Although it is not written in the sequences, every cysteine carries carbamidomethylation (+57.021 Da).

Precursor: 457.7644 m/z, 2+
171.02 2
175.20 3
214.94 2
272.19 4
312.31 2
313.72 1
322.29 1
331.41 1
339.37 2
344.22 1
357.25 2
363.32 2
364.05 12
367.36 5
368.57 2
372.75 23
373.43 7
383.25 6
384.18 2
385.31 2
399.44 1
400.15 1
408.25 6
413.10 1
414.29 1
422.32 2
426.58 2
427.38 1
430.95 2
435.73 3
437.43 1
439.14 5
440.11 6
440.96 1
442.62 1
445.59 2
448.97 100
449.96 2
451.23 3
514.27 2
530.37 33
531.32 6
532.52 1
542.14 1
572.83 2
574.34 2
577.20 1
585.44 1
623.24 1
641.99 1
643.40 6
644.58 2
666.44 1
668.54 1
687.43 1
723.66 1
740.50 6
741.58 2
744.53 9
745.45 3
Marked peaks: 175.20 y1, 312.31 y2, 383.25 y3, 530.37 y4, 643.40 y5, 744.53 y6, 372.75 y6 2+, 408.25 y7 2+, 272.19 b3, 385.31 b4, 740.50 b7, 364.05 y6-H2O 2+, 367.36 b4-H2O, 448.97 precursor-H2O 2+, 384.18 y3 13C, 531.32 y4 13C, 644.58 y5 13C, 741.58 b7 13C, 745.45 y6 13C
Candidate: VATIFAHR
Chance of being right: 99%
Mods: none
Calculated monoisotopic mass: 913.5134 Da
Intensity explained: 75%
Backbone bonds with an ion: 7 of 7
Precursor neutral mass: 913.514 Da
Order not shown by the fragments: none

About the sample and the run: Sample conditions: organism: bioreactor sludge microbial community; material: anaerobic bioreactor sludge; treatment: oleate (C18:1); medium: oleate; extract: SDS-PAGE gel fraction, trypsin digest; method: nanoLC-MS/MS, LTQ-Orbitrap. The protein sample was treated with trypsin for digestion. Precursor fragmentation: CID. The fragment scans are low resolution (about ±0.5 m/z).